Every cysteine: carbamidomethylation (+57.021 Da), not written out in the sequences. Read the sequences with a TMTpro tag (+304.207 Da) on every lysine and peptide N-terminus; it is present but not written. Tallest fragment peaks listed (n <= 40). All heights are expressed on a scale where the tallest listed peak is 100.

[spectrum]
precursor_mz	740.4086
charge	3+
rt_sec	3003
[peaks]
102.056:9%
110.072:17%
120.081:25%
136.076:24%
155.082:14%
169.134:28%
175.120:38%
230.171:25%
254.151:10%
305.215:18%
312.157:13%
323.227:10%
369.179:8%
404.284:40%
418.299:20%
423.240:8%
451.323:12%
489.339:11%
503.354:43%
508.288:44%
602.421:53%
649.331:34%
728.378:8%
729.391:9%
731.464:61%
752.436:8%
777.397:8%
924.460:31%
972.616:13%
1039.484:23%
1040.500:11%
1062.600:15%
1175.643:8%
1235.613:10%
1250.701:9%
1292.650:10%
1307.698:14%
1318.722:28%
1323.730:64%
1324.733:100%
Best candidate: VVVEPVGPVDFQPETFR (99%)
Modifications: only the fixed ones
Monoisotopic mass: 2218.1959 Da
Precursor mass error: +3.7 ppm
Bonds covered: 11 of 16
Measured neutral mass: 2218.204 Da
Residues whose order the peaks leave open: P5-G7, P8-V9, P13-E14, T15-F16
Matched peaks:
- 102.06: Imm-E
- 120.08: Imm-F
- 155.08: int(GP)
- 175.12: y1
- 254.15: int(PVG)
- 305.22: cleaved tag
- 312.16: int(PVD)
- 369.18: int(GPVD)
- 404.28: b1
- 423.24: y3
- 503.35: b2
- 602.42: b3
- 649.33: y5
- 731.46: b4
- 777.40: y6
- 924.46: y7
- 1039.48: y8
- 1235.61: y10

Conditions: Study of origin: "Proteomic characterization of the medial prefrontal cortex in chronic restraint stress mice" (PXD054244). Origin (species): Mus musculus. Experimental condition: material: medial prefrontal cortex. Peptides were produced with trypsin as the protease. Instrument: Orbitrap Fusion Lumos.